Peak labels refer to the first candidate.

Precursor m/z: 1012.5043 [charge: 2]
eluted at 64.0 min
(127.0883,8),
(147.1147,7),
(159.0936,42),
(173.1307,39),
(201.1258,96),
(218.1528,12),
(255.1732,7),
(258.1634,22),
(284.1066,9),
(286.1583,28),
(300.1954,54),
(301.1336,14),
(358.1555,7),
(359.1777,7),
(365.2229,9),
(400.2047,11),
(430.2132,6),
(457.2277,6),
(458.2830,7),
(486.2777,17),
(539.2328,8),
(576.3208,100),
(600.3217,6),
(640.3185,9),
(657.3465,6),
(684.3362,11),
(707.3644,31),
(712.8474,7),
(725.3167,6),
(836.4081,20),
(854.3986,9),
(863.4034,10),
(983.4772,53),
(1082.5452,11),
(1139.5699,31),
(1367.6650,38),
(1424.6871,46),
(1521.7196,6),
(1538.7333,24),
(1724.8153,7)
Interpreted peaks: 147.11 [y1+] | 218.15 [y2+] | 365.22 [y3+] | 576.32 [y5+] | 707.36 [y6+] | 836.41 [y7+] | 983.48 [y8+] | 1082.55 [y9+] | 1139.57 [y10+] | 1367.67 [y12+] | 684.34 [y12++] | 1424.69 [y13+] | 712.85 [y13++] | 1538.73 [y14+] | 1724.82 [y15+] | 201.13 [b2+] | 300.20 [b3+] | 486.28 [b4+] | 600.32 [b5+] | 657.35 [b6+] | 854.40 [y15-NH3++] | 640.32 [b6-NH3+] | 173.13 [a2+] | 458.28 [a4+] | 258.16 [int. VW-CO] | 286.16 [int. VW] | 301.13 [int. WN] | 358.16 [int. WNG] | 359.18 [int. PNF] | 400.20 [int. VWN] | 430.21 [int. PNFA] | 457.23 [int. VWNG] | 159.09 [imm(W)]
Top candidate: TVVWNGPMGVFEMPNFAK [almost certain]
Mods: none
Mass error: +12.1 ppm
Cleavages seen: 14 of 17
Neutral mass: 2022.994 Da
Residues whose order the peaks leave open: T1-V2, P7-M8, P14-N15

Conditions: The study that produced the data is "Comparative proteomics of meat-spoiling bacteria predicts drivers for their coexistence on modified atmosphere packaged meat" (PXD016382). Sample conditions: material: bacterial cells; medium: meat simulation medium; time: exponential growth phase. Digest: trypsin. The peptide ions were fragmented by HCD; the mass spectrometer was Q Exactive HF-X.